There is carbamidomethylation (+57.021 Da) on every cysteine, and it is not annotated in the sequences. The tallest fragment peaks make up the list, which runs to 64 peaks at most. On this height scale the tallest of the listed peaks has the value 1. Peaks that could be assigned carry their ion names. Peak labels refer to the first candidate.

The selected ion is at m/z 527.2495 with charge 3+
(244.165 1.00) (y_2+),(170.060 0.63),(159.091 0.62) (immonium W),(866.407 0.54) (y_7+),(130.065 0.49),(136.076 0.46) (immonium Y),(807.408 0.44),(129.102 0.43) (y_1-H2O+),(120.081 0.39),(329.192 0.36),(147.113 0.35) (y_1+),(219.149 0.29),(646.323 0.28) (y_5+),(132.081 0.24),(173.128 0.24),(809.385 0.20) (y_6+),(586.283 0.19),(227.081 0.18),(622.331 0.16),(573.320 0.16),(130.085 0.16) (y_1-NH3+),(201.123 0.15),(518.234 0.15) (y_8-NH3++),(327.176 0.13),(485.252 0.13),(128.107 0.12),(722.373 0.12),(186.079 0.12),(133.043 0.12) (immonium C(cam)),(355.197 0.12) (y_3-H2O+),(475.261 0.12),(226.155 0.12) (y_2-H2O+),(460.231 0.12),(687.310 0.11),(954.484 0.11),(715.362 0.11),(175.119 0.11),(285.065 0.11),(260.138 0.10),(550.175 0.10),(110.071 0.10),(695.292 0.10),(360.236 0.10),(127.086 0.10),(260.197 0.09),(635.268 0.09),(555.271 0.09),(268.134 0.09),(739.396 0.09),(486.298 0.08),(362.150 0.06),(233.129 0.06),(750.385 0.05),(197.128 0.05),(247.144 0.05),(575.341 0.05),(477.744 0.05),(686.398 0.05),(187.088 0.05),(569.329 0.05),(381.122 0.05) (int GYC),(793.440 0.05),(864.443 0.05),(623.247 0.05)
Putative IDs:
1) QDQRWGYCLEPK (0.99)
Modified residues: only the fixed ones
Precursor mass error: +1.1 ppm
Intensity explained: 39%
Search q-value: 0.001
Protein match: Coagulation factor XII (F12, P00748)
Protein's organism: Homo sapiens
Precursor neutral mass: 1578.727 Da
Specificity: one end was not made by the enzyme
Order not shown by the fragments: Q1-W5, C8-E10

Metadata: Derived from Homo sapiens. The sample: material: depleted plasma; treatment: adalimumab; clinical group: axial spondyloarthritis, responder. Cleavage enzyme: trypsin. The instrument was Q Exactive HF.